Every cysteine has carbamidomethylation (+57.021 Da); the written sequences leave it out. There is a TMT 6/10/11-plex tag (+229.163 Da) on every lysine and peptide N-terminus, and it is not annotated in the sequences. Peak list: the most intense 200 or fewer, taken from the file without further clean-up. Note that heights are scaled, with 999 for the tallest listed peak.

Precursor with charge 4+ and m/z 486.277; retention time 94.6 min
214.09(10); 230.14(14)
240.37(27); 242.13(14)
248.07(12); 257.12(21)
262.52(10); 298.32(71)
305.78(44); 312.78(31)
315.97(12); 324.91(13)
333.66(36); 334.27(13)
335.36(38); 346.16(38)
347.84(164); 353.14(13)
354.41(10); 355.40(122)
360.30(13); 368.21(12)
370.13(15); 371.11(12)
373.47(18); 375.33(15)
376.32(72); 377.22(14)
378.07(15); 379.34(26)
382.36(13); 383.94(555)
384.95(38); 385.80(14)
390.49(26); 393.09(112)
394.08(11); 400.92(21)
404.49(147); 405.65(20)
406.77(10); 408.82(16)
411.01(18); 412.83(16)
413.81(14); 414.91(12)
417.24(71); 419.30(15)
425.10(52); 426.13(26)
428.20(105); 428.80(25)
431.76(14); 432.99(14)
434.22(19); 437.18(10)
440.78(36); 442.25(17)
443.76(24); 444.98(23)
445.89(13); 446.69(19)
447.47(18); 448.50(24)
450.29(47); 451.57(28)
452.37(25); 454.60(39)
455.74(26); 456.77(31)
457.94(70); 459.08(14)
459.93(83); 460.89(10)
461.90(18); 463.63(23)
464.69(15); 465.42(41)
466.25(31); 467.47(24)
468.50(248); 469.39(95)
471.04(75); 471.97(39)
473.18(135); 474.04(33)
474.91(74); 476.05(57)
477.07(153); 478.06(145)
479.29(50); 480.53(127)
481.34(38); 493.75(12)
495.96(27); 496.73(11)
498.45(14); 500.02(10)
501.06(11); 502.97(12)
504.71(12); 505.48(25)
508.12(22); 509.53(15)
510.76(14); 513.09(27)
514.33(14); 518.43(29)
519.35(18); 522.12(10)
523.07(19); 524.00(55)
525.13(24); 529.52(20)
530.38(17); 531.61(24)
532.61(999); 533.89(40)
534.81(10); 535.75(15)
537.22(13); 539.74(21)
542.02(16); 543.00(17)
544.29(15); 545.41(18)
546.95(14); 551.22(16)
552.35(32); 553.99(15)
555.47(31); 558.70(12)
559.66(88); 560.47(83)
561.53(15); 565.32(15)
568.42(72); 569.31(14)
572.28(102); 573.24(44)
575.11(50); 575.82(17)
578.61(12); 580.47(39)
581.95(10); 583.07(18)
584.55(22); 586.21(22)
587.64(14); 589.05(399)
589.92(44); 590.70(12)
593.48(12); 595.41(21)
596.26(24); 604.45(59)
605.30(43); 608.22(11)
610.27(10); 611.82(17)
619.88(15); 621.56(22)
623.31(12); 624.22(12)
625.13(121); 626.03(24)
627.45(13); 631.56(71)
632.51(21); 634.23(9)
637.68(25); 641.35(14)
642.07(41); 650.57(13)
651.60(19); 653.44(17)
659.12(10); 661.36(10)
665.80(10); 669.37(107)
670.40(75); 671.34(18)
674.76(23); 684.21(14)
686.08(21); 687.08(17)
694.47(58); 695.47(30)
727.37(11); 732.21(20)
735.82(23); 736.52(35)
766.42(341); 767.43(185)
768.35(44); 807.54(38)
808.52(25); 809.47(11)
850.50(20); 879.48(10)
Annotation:
mz,ion
532.61,b7(2+)
383.94,y6(2+)
589.05,b8(2+)
766.42,y6
468.50,b6(2+)
767.43,y6 isotope
347.84,b4(2+)
404.49,b5(2+)
625.13,y10(2+)
669.37,y5
572.28,y4
694.47,b4
573.24,y4 isotope
807.54,b5
695.47,b4 isotope
808.52,b5 isotope
595.41,b3
Putative peptide: IHDVIQQLPPPHYR 99%
PTMs: only the fixed ones
Chemical formula: C87[13C]4H141N24[15N]O22
Theoretical neutral mass: 1941.0788 Da
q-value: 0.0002
Organism: Homo sapiens
Residues whose order the peaks leave open: I1-D3, P11-R14

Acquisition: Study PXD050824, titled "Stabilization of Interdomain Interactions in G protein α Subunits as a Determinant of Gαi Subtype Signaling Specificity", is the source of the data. This sample is of Homo sapiens origin. On-bead tryptic digestion of proximity-labeled proteins, TMT 11-plex labeling, high-pH reversed-phase fractionation into eight fractions; nanoLC C18 50 cm, Orbitrap Fusion with multinotch SPS-MS3 quantitation. The protease here was trypsin. Precursors were fragmented using CID; instrument: Orbitrap Fusion. MS2 resolution: low (0.5 m/z tolerance).